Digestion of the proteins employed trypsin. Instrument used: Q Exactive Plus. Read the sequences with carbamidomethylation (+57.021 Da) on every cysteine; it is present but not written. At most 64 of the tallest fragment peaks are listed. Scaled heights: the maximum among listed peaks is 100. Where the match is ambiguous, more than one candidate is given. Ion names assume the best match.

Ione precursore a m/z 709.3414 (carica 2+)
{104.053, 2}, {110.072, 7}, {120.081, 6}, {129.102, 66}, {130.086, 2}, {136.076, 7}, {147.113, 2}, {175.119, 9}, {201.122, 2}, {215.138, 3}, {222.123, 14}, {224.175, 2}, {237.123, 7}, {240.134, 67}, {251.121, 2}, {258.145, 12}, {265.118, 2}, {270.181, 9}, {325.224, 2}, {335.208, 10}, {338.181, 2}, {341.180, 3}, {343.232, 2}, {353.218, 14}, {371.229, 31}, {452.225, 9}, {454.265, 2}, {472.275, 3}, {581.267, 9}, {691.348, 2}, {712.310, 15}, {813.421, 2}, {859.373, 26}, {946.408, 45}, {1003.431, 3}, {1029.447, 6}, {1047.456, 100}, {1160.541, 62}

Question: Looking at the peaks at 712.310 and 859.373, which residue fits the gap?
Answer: Gap of 147.063 observed, consistent with residue mass 147.068 for phenylalanine (F).

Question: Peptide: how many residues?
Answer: Its length is 11 residues.

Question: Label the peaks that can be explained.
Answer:
104.053,imm. M
120.081,imm. F
136.076,imm. Y
175.119,y1
215.138,IT internal
240.134,b2-H2O
258.145,b2
338.181,y2
343.232,a3
353.218,b3-H2O
371.229,b3
452.225,y3
454.265,b4-H2O
472.275,b4
581.267,y4
712.310,y5
859.373,y6
946.408,y7
1029.447,y8-H2O
1047.456,y8
1160.541,y9

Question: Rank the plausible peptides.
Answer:
- EKITSFMENYR (high, 99%)